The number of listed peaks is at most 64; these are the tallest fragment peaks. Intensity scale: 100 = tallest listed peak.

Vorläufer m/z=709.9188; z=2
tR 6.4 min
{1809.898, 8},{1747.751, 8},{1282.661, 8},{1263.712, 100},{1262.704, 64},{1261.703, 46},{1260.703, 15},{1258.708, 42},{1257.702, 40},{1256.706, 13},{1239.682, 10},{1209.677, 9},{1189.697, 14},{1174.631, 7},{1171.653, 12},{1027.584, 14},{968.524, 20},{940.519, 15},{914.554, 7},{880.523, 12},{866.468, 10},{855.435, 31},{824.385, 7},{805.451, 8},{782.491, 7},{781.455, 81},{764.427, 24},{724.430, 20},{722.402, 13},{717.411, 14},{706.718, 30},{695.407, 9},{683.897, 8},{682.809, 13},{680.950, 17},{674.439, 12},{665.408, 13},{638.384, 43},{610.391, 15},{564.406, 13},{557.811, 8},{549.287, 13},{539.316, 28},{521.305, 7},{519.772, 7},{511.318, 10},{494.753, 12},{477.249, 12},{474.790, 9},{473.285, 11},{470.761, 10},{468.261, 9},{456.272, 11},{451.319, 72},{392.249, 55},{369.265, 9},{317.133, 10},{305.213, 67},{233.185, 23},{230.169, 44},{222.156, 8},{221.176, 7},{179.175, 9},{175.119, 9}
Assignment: (tmtpro)-SFVGC(cam)IK(tmtpro)
Confidence in the match: weak, 60%
Close rivals: (tmtpro)-SFVGC(cam)LK(tmtpro) (very weak, 35%)
Neutral mass: 1417.823 Da
Fragment matches (best match):
ion	m/z
intact tag	305.213
b1	392.249
y1	451.319
a2	511.318
b2-H2O	521.305
b2	539.316
y2	564.406
a3	610.391
b3	638.384
b4	695.407
y3	724.430
y4-NH3	764.427
y4	781.455
b5	855.435
y5	880.523
a6	940.519
b6	968.524
y6	1027.584

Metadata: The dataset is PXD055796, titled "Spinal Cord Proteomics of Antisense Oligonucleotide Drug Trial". Sample origin: Homo sapiens. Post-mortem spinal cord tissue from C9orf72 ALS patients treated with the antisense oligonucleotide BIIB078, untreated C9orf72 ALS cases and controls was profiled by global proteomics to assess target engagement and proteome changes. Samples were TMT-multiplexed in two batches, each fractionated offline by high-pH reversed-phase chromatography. Recorded for this sample: run type: fraction series; material: spinal cord tissue; extract: high-pH reversed-phase peptide fraction; fraction: 23. Protease used: trypsin. MS instrument: Orbitrap Astral | fragmentation: HCD.